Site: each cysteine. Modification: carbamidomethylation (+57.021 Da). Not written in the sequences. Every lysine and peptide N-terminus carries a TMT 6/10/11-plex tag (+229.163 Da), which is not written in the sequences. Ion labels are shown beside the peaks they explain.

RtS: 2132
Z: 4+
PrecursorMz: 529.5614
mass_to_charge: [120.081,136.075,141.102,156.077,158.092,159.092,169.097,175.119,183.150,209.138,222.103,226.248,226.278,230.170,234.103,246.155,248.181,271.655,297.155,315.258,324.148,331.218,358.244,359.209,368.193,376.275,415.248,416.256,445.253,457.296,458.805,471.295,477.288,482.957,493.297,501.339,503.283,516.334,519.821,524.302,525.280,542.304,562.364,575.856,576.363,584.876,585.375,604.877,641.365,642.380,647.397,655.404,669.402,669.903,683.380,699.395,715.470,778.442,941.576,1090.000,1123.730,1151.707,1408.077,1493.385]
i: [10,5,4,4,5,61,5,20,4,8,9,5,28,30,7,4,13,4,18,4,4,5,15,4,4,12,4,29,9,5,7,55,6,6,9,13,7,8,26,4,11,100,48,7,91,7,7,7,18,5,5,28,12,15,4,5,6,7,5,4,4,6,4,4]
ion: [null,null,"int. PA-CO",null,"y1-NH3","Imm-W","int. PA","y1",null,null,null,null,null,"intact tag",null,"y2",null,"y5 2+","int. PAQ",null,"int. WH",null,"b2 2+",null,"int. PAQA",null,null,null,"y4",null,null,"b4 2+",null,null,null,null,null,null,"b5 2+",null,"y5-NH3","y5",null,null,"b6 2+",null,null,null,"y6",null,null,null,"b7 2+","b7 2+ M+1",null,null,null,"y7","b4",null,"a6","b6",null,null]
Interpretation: QKPEPLWHVPAQAR, probability 99%
PTMs: only the fixed ones | Chemical formula: C92[13C]8H157N25[15N]2O23 | Theoretical neutral mass: 2114.2155 Da | Mass error: +0.5 ppm | Explained intensity: 60% | Bonds covered: 10 of 13 | Measured neutral mass: 2114.216 Da | Residues whose order the peaks leave open: Q1-K2, P3-E4, A11-Q12

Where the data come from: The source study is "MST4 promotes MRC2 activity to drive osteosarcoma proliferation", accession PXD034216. The sample under study is from Homo sapiens. Sample conditions: strain: SaOS-2; material: osteosarcoma cells; tmt mix: MST4 overexpression and empty vector control, three replicates each. Cleaved with trypsin. The mass spectrometer used was Orbitrap Fusion, with HCD as the fragmentation method.